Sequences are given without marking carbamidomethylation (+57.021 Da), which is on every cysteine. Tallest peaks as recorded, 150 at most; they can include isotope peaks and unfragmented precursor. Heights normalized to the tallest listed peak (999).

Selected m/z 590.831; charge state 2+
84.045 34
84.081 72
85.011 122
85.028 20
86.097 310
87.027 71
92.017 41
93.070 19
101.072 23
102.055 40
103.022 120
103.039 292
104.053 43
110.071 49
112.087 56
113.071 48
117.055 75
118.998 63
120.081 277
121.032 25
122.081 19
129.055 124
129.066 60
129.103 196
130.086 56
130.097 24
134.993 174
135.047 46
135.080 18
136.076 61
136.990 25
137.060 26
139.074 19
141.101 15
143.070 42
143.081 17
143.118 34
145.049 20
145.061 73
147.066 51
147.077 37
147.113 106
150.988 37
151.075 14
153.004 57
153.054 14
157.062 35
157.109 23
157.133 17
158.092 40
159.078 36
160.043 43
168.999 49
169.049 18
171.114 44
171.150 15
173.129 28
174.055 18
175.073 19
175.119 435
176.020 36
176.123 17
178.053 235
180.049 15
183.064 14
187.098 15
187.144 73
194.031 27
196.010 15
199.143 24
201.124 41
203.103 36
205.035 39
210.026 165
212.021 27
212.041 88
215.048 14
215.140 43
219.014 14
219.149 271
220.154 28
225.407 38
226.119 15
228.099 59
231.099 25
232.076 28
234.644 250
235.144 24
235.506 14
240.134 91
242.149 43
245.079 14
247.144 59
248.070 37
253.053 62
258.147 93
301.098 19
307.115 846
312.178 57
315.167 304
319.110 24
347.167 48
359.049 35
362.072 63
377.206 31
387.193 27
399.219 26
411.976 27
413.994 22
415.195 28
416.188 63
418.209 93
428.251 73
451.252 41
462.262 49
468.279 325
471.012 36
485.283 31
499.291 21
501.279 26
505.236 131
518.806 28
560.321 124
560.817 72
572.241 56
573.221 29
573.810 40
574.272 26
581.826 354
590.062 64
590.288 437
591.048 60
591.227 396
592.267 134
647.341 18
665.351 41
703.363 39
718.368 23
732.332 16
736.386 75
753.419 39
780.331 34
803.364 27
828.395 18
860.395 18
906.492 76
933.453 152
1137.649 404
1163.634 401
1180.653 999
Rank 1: [Carbamyl]-TIGIAVDHRR [90%]
Modifications: carbamylation on the N-terminus
Chemical formula: C49H85N19O15
Matched intensity: 29%
Observed mass: 1179.647 Da
Order not fixed by the main ion series: V6-D7, H8-R9
Identified fragments: parent 1180.653, y1 175.119, parent-H2O++ 581.826, y3 468.279, imm. L/I 86.097, b3 315.167, b2 258.147, b2-H2O 240.134, y8-NH3 906.492, y6-NH3 736.386, b4 428.251, b1 145.061, imm. R-NH3 112.087, imm. H 110.071, y8++ 462.262, GIA internal 242.149, y3-NH3 451.252, y5-NH3 665.351, y1-NH3 158.092, y6 753.419, y6++ 377.206, y9++ 518.806, y1-H2O 157.109, b5 499.291, y1 iso1 176.123

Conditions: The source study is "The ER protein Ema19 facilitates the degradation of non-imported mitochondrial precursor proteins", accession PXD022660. Species in the dataset: Chlamydomonas reinhardtii and Saccharomyces cerevisiae. Sample details: material: cell lysate; medium: full medium with 2% glucose; extract: GFP-Trap co-immunoprecipitation, on-bead tryptic digest. The sample was digested using trypsin. MS instrument: Q Exactive HF. Peaks come from MaxQuant's processed lists, in which most multiply charged fragments are given as 1+.